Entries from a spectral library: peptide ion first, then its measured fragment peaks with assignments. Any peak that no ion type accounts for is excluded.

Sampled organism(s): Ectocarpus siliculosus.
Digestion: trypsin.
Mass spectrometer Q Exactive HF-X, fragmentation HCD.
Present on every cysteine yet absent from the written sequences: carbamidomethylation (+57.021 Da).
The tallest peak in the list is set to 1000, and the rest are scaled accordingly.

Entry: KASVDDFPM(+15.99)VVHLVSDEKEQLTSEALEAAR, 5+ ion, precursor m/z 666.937
446.236 ; intensité 1000 (y4)
559.321 ; intensité 444 (y5)
317.193 ; intensité 427 (y3)
630.359 ; intensité 280 (y6)
616.294 ; intensité 269 (b6)
846.429 ; intensité 173 (y8)
763.359 ; intensité 140 (b7)
878.932 ; intensité 130 (b16^2)
857.104 ; intensité 129 (y23^3+i)
943.455 ; intensité 121 (b17^2)
778.403 ; intensité 117 (b14^2+i)
759.398 ; intensité 108 (y7)
947.482 ; intensité 102 (y9)
428.226 ; intensité 97 (y4-18)
246.156 ; intensité 94 (y2)
728.370 ; intensité 94 (b13^2)
671.829 ; intensité 90 (b12^2)
901.112 ; intensité 82 (b24^3)
777.901 ; intensité 78 (b14^2)
243.133 ; intensité 77 (internal-LE)
795.406 ; intensité 68 (b21^3)
280.164 ; intensité 64 (y5^2)
924.791 ; intensité 63 (b25^3)
1205.587 ; intensité 63 (b11)
929.459 ; intensité 63 (y9-18)
779.396 ; intensité 54 (y14-17^2)
501.265 ; intensité 50 (b5)
856.769 ; intensité 47 (y23^3)
580.288 ; intensité 45 (internal-PM(+15.99)VVH)
870.417 ; intensité 45 (b16-17^2)
1106.536 ; intensité 41 (b10)
1060.551 ; intensité 40 (y10)
Chance of being right: 0.99

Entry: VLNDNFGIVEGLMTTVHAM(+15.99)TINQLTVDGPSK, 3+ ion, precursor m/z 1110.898
388.218 ; intensité 1000 (y4)
1229.620 ; intensité 636 (y23^2)
1314.669 ; intensité 541 (b24^2)
1405.720 ; intensité 511 (b26-18^2)
703.352 ; intensité 410 (b6)
1115.573 ; intensité 389 (y21^2)
503.246 ; intensité 374 (y5)
327.203 ; intensité 353 (b3)
1180.088 ; intensité 320 (y22^2)
743.333 ; intensité 271 (b7-17)
1709.864 ; intensité 270 (y16-17)
686.315 ; intensité 220 (b6-17)
1627.807 ; intensité 216 (y15)
1197.624 ; intensité 215 (y23-64^2)
1171.590 ; intensité 210 (y22-17^2)
1058.555 ; intensité 204 (y10)
539.238 ; intensité 176 (b5-17)
856.424 ; intensité 176 (b8-17)
344.118 ; intensité 176 (internal-NDN)
1083.558 ; intensité 176 (b10-18)
442.226 ; intensité 175 (b4)
1490.759 ; intensité 167 (y14)
602.318 ; intensité 166 (y6)
1356.692 ; intensité 154 (b25-17^2)
1305.652 ; intensité 138 (b24-18^2)
556.274 ; intensité 132 (b5)
816.443 ; intensité 130 (y8)
1286.147 ; intensité 127 (y24^2)
814.403 ; intensité 118 (y15^2)
Chance of being right: 0.98

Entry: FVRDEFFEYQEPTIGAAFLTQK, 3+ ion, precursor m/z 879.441
1070.490 ; intensité 1000 (b8)
1146.650 ; intensité 952 (y11)
835.466 ; intensité 803 (y8)
1490.661 ; intensité 602 (b11)
1233.554 ; intensité 354 (b9)
376.220 ; intensité 336 (y3)
941.449 ; intensité 319 (b7)
1361.620 ; intensité 306 (b10)
292.128 ; intensité 292 (internal-YQ)
573.828 ; intensité 253 (y11^2)
948.551 ; intensité 253 (y9)
794.382 ; intensité 251 (b6)
181.097 ; intensité 237 (internal-PT-18)
489.304 ; intensité 190 (y4)
258.108 ; intensité 185 (internal-QE)
707.408 ; intensité 178 (y6)
1462.660 ; intensité 176 (a11)
199.108 ; intensité 169 (internal-PT)
636.372 ; intensité 161 (y5)
1049.600 ; intensité 155 (y10)
1275.694 ; intensité 143 (y12)
421.170 ; intensité 135 (internal-EYQ)
778.450 ; intensité 132 (y7)
1042.495 ; intensité 111 (a8)
261.159 ; intensité 109 (internal-FL)
647.314 ; intensité 103 (b5)
233.164 ; intensité 89 (internal-FL-28)
1128.633 ; intensité 86 (y11-18)
746.334 ; intensité 85 (b11^2+i)
277.118 ; intensité 81 (internal-EF)
230.113 ; intensité 80 (internal-TQ)
535.749 ; intensité 79 (b8^2)
913.458 ; intensité 77 (y16-17^2)
240.097 ; intensité 76 (internal-QE-18)
1205.563 ; intensité 72 (a9)
745.831 ; intensité 65 (b11^2)
1257.688 ; intensité 64 (y12-18)
187.143 ; intensité 58 (internal-TI-28)
219.148 ; intensité 57 (a2)
215.139 ; intensité 57 (internal-TI)
258.144 ; intensité 56 (y2-17)
923.437 ; intensité 56 (b7-18)
275.171 ; intensité 55 (y2)
511.285 ; intensité 48 (internal-PTIGAA)
197.128 ; intensité 47 (internal-TI-18)
Chance of being right: 0.99

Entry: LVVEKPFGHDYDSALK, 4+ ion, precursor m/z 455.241
129.103 ; intensité 1000 (y1-18)
185.165 ; intensité 815 (a2)
625.296 ; intensité 672 (y11^2)
136.076 ; intensité 455 (imm Y)
147.113 ; intensité 377 (y1)
201.124 ; intensité 312 (y4-17^2)
130.087 ; intensité 293 (y1-17)
213.160 ; intensité 215 (b2)
689.346 ; intensité 196 (y12^2)
811.383 ; intensité 180 (y7)
418.266 ; intensité 161 (y4)
260.197 ; intensité 151 (y2)
1005.461 ; intensité 144 (y9)
696.354 ; intensité 125 (y6)
1249.586 ; intensité 125 (y11)
753.868 ; intensité 112 (y13^2)
577.273 ; intensité 109 (y10^2+i)
576.769 ; intensité 92 (y10^2)
503.237 ; intensité 88 (y9^2)
744.858 ; intensité 85 (y13-18^2)
616.293 ; intensité 83 (y11-18^2)
554.239 ; intensité 74 (internal-PFGHD)
535.939 ; intensité 72 (y14^3)
1152.539 ; intensité 70 (y10)
474.723 ; intensité 67 (y8^2)
258.143 ; intensité 59 (y5-18^2)
533.296 ; intensité 54 (y5)
634.332 ; intensité 48 (b11-18^2)
803.396 ; intensité 44 (y14^2)
Chance of being right: 0.99

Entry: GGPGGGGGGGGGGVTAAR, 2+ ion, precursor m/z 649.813
175.119 ; intensité 1000 (y1)
592.792 ; intensité 515 (y16^2)
158.093 ; intensité 169 (y1-17)
973.481 ; intensité 129 (y13)
640.812 ; intensité 104 (precursor-18^2)
1087.534 ; intensité 101 (y15)
1030.502 ; intensité 89 (y14)
859.434 ; intensité 71 (y11)
269.125 ; intensité 71 (b4)
112.087 ; intensité 66 (imm R-17)
802.409 ; intensité 63 (y10)
383.168 ; intensité 61 (b6)
621.299 ; intensité 60 (y17^2)
745.397 ; intensité 50 (y9)
212.103 ; intensité 49 (b3)
422.181 ; intensité 42 (b7-18)
241.129 ; intensité 42 (a4)
583.782 ; intensité 38 (y16-18^2)
479.202 ; intensité 35 (b8-18)
129.112 ; intensité 33 (imm R)
418.240 ; intensité 31 (y4)
315.166 ; intensité 31 (internal-GGVT)
246.156 ; intensité 31 (y2)
157.109 ; intensité 30 (y1-18)
Chance of being right: 0.99